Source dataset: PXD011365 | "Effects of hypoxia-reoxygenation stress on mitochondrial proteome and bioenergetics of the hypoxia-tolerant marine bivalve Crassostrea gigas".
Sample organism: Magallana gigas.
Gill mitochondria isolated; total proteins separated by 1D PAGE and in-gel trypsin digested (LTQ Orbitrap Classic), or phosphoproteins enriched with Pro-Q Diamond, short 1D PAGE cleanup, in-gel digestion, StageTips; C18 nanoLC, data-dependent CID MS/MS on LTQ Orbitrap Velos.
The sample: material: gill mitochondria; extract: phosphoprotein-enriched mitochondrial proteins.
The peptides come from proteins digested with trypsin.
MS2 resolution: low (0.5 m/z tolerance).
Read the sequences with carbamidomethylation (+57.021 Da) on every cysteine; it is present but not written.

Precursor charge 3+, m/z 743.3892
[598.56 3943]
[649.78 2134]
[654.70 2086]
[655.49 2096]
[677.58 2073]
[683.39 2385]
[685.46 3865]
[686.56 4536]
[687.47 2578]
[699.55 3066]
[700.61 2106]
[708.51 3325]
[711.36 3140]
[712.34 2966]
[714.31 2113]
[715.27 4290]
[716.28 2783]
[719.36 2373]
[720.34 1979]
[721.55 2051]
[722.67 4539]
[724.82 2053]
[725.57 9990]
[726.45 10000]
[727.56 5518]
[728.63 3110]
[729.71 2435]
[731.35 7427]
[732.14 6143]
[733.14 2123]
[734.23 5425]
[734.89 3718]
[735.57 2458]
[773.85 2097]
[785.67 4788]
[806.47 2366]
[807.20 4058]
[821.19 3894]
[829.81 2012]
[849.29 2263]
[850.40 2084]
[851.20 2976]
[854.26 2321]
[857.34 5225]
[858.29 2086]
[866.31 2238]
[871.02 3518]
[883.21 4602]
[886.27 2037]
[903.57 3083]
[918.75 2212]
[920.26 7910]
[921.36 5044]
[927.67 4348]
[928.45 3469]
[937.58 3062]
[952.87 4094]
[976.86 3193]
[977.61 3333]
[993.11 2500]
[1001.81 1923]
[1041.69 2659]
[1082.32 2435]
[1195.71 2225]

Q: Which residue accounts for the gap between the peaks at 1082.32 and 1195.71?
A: The residue mass of leucine or isoleucine (L/I) is 113.08, which matches the gap of 113.39.

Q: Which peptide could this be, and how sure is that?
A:
1. LLETIDGDPQLINSCALVEK, probability 99%

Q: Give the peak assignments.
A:
b11²⁺	598.56
b12²⁺	654.70
b6	685.46
y12²⁺	686.56
y6	719.36
y7	806.47
y15²⁺	829.81
b8	857.34
b8+i	858.29
b16²⁺	871.02
y16²⁺	886.27
y8	920.26
y8+i	921.36
b17²⁺	927.67
b18²⁺	976.86
y18²⁺	1001.81
b19²⁺	1041.69
b10	1082.32
b11	1195.71

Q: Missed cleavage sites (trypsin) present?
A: No missed cleavages.

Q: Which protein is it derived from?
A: Uncharacterized protein (CGI_10021722, K1R0U3), residues 37 to 56 (other genes whose proteins hold it: 1).

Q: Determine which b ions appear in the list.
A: b6, b8, b10, b11, b12, b16, b17, b18 and b19.

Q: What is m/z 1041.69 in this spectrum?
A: Peak at m/z 1041.69, assigned b19²⁺: the first 19 residues (LLETIDGDPQLINSCALVE), charge 2+.